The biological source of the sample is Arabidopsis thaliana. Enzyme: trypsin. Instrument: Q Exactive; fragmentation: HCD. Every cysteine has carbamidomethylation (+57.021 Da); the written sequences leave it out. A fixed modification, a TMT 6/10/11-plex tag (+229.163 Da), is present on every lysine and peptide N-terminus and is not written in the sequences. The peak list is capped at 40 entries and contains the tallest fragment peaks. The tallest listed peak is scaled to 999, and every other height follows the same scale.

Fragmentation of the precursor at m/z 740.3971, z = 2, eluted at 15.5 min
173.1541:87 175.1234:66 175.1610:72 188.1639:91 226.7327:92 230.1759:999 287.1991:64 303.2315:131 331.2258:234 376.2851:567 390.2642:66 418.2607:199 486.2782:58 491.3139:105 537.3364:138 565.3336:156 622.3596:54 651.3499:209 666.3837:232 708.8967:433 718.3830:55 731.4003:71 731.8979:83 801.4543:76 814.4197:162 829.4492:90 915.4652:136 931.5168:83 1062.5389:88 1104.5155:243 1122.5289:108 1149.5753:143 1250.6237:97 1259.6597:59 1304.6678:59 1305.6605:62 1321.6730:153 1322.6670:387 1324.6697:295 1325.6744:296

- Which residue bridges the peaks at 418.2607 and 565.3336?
  The two peaks differ by 147.0729; this matches phenylalanine (F), residue mass 147.0684.

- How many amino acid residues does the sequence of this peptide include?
  Length: 8 residues.

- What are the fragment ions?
  376.29 -> y1; 491.31 -> y2; 651.35 -> y3; 814.42 -> y4; 915.47 -> y5; 1062.54 -> y6; 1149.58 -> y7; 331.23 -> b1; 418.26 -> b2; 565.33 -> b3; 666.38 -> b4; 829.45 -> b5; 1104.52 -> b7; 303.23 -> a1; 390.26 -> a2; 537.34 -> a3; 801.45 -> a5; 731.40 -> prec-H2O^2; 230.18 -> tag ion; 731.90 -> prec-H2O^2 13C

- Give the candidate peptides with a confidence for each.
  TSFTYCDK - 0.99

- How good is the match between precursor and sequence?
  The expected m/z is 740.3813, making the error +21.3 ppm.

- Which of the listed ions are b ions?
  b1, b2, b3, b4, b5 and b7.

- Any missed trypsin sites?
  No site was missed.